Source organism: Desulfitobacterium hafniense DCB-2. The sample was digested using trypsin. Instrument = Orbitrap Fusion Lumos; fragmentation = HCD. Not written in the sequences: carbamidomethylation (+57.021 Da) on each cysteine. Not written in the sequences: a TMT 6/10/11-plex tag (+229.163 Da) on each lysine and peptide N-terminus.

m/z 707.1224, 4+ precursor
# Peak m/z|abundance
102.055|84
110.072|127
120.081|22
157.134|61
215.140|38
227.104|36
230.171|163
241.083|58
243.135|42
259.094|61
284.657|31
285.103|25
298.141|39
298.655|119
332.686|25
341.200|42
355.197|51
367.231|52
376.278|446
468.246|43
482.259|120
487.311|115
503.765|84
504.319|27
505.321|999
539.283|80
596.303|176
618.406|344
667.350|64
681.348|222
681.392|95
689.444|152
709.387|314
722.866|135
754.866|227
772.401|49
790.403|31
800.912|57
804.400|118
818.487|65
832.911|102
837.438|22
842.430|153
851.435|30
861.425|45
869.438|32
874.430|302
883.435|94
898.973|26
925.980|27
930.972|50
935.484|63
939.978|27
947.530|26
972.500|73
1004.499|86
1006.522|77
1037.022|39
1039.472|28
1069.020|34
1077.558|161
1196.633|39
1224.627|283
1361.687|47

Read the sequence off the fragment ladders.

Precursor (4+) at m/z 707.1224: neutral mass 2824.460 Da.

The y ladder begins at 19.018 (water plus a proton) and is read from the C-terminus:
y1 376.278: +357.260 = K(+229.16)
y2 505.321: +129.043 = E
y3 618.406: +113.085 = L/I
y4 689.444: +71.038 = A
y5 818.487: +129.043 = E
y6 947.530: +129.043 = E
What is left from the last y ion to MH+: 1877.94 = a stretch of undetermined residues

The b ions, taken from the N-terminus, build up from a proton (1.007):
b1 367.231: +366.224 = H with the terminal +229.16
b2 482.259: +115.028 = D
b3 596.303: +114.044 = N
b4 709.387: +113.084 = L/I
b6 935.484: +226.097 = possibly E + P (order not shown)
b7 1006.522: +71.038 = A
b8 1077.558: +71.036 = A
b9 1224.627: +147.069 = F
b10 1361.687: +137.060 = H

The complement of y 947.530 lies 517.26 from b 1361.687: a stretch of undetermined residues

That gives HDNL[226.097]AAFH[517.26]EEALEK; these steps do not settle the rest. Leu and Ile weigh the same, so both are written L.

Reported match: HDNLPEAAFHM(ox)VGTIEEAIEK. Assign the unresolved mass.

The gap of 226.097 is PE, calculated 226.095.
The gap of 517.26 is M(ox)VGTI, calculated 517.257.
The peptide's calculated mass is 2824.447 Da.

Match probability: 0.99
Annotation:
| m/z | ion |
|---|---|
| 102.055 | immonium E |
| 110.072 | immonium H |
| 120.081 | immonium F |
| 215.140 | internal TI |
| 227.104 | internal PE |
| 230.171 | cleaved tag |
| 241.083 | internal EE-H2O |
| 243.135 | internal IE |
| 259.094 | internal EE |
| 285.103 | internal HM(ox) |
| 298.141 | internal PEA |
| 298.655 | b3²⁺ |
| 355.197 | b4²⁺ |
| 367.231 | b1 |
| 376.278 | y1 |
| 468.246 | b6²⁺ |
| 482.259 | b2 |
| 487.311 | y2-H2O |
| 503.765 | b7²⁺ |
| 505.321 | y2 |
| 539.283 | b8²⁺ |
| 596.303 | b3 |
| 618.406 | y3 |
| 681.348 | b10²⁺ |
| 681.392 | a4 |
| 689.444 | y4 |
| 709.387 | b4 |
| 754.866 | b11²⁺ |
| 804.400 | b12²⁺ |
| 818.487 | y5 |
| 832.911 | b13²⁺ |
| 874.430 | b14-H2O²⁺ |
| 883.435 | b14²⁺ |
| 930.972 | b15-H2O²⁺ |
| 935.484 | b6 |
| 939.978 | b15²⁺ |
| 947.530 | y6 |
| 1004.499 | b16²⁺ |
| 1006.522 | b7 |
| 1069.020 | b17²⁺ |
| 1077.558 | b8 |
| 1196.633 | a9 |
| 1224.627 | b9 |
| 1361.687 | b10 |